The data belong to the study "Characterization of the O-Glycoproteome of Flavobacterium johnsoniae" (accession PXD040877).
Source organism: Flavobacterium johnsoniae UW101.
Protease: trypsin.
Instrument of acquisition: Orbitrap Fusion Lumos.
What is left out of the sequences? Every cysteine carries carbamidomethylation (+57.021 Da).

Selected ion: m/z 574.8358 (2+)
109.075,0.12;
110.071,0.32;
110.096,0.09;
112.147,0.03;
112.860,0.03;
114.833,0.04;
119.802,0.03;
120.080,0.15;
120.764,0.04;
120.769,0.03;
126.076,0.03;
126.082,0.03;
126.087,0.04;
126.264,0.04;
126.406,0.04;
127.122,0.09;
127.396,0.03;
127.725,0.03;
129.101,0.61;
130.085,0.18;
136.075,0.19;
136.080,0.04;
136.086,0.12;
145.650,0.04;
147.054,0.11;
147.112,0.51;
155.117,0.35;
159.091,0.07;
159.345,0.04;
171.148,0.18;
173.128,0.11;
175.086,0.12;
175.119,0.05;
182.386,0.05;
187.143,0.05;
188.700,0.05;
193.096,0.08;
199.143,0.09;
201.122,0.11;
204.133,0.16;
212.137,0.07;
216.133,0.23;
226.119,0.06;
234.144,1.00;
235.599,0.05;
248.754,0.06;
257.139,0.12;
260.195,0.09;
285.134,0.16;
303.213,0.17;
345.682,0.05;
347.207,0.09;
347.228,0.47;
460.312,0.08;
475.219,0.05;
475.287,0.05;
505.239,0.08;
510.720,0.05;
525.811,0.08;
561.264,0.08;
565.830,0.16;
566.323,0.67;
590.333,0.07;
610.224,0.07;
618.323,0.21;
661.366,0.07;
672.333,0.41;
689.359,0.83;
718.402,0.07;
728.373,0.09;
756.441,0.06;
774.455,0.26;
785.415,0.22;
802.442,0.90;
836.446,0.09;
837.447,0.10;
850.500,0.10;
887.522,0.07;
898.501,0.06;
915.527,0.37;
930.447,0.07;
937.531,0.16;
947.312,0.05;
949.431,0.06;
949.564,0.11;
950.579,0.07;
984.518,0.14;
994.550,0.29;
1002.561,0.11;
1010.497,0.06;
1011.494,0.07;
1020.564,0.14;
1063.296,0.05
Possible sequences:
1. [Delta:H(2)C(2)]-KGYSGVAILSK | medium, 70%
Measured neutral mass: 1147.657 Da
Marked peaks:
127.122	a1
129.101	y1-18
130.085	y1-17
136.075	imm(Y)
147.112	y1
155.117	b1
173.128	int(LS-28)
201.122	int(LS)
212.137	b2
216.133	y2-18
234.144	y2
347.207	a3
347.228	y3
460.312	y4
565.830	parent-18^2
566.323	parent-17^2
618.323	b6
661.366	a7
672.333	b7-17
689.359	b7
785.415	b8-17
802.442	b8
898.501	b9-17
915.527	b9
937.531	y9
994.550	y10
1002.561	b10